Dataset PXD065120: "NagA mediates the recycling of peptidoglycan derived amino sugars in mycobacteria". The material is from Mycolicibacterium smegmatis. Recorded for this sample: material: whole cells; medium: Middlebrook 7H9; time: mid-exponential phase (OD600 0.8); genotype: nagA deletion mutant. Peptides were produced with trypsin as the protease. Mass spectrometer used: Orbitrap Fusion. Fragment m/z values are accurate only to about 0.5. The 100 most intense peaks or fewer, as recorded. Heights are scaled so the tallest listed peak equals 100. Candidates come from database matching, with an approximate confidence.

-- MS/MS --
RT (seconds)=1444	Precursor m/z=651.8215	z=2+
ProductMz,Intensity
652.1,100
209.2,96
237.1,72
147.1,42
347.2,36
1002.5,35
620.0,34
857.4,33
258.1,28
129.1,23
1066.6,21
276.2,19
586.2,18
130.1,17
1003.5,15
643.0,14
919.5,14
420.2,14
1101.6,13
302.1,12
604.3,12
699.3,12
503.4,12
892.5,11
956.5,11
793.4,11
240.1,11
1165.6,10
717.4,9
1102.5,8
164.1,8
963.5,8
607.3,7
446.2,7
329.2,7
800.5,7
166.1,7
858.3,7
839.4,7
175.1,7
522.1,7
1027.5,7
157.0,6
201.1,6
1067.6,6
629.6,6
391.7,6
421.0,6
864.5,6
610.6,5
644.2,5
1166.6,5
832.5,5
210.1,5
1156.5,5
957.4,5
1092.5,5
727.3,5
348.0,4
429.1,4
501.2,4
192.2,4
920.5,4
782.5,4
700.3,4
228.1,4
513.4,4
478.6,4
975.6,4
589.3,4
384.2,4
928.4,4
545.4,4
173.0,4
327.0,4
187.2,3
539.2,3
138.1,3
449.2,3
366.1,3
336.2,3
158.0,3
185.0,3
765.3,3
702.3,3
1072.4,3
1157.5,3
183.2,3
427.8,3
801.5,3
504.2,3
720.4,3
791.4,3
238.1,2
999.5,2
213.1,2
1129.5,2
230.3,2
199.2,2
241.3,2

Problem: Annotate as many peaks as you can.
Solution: 147.1 (y1 +K), 276.2 (y2 +E), 347.2 (y3 +A), 446.2 (y4 +V), 503.4 (y5 +G), 604.3 (y6 +T), 717.4 (y7 +I), 832.5 (y8 +D), 919.5 (y9 +S), 1066.6 (y10 +M(+15.99)), 1165.6 (y11 +V), 237.1 (b2 +HV), 384.2 (b3 +M(+15.99)), 586.2 (b5 +SD), 699.3 (b6 +I), 800.5 (b7 +T), 857.4 (b8 +G), 956.5 (b9 +V), 1027.5 (b10 +A), 1156.5 (b11 +E), 129.1 (y1-H2O), 258.1 (y2-H2O), 329.2 (y3-H2O), 366.1 (b3-H2O), 839.4 (b8-H2O), 209.2 (a2), 999.5 (a10), 643.0 (precursor-H2O++), 504.2 (y5 isotope), 700.3 (b6 isotope), 801.5 (b7 isotope), 858.3 (b8 isotope), 920.5 (y9 isotope), 957.4 (b9 isotope), 1067.6 (y10 isotope), 1157.5 (b11 isotope), 1166.6 (y11 isotope)

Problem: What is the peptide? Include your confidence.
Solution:
1. HVM(+15.99)SDITGVAEK (confidence 0.99)

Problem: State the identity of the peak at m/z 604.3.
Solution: m/z 604.3 is due to y6, that is, the last 6 residues (TGVAEK), charge 1+.

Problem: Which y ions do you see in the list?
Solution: y1, y2, y3, y4, y5, y6, y7, y8, y9, y10 and y11.

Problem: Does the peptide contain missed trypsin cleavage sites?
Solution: The peptide contains none.

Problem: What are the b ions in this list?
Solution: b2, b3, b5, b6, b7, b8, b9, b10 and b11.